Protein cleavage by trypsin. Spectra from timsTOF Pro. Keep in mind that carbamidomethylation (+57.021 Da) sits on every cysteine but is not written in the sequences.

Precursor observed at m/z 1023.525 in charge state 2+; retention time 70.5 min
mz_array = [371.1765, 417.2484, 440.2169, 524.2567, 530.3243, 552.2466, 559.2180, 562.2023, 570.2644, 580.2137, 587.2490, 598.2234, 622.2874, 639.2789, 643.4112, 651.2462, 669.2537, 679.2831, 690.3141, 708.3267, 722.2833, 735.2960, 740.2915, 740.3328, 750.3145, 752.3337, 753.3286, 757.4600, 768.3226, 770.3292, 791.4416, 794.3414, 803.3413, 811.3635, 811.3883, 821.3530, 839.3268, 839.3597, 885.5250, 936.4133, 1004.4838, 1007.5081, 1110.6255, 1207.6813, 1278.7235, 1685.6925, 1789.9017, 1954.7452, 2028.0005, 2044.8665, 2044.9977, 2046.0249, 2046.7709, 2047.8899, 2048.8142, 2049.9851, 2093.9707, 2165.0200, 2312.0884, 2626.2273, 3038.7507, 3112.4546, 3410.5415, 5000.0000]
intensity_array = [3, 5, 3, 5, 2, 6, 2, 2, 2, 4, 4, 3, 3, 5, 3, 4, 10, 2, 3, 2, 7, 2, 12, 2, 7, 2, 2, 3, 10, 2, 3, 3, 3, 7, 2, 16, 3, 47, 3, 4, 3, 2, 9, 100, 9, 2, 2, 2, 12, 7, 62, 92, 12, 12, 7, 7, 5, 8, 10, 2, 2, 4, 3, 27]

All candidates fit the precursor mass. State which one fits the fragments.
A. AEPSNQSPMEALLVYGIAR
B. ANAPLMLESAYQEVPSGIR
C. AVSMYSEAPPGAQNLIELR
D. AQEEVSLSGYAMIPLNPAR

Answer: C, AVSMYSEAPPGAQNLIELR. Matches (b and y ions) = 1 for A, 1 for B, 13 for C and 0 for D.

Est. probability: 99%
Ion assignments:
| m/z | ion |
|---|---|
| 371.1765 | b4-H2O |
| 417.2484 | y3 |
| 524.2567 | a5 |
| 530.3243 | y4 |
| 552.2466 | b5 |
| 639.2789 | b6 |
| 643.4112 | y5 |
| 740.3328 | a7 |
| 750.3145 | b7-H2O |
| 757.4600 | y6 |
| 768.3226 | b7 |
| 811.3635 | a8 |
| 821.3530 | b8-H2O |
| 839.3597 | b8 |
| 885.5250 | y7 |
| 936.4133 | b9 |
| 1110.6255 | y10 |
| 1207.6813 | y11 |
| 1278.7235 | y12 |
| 2046.0249 | precursor |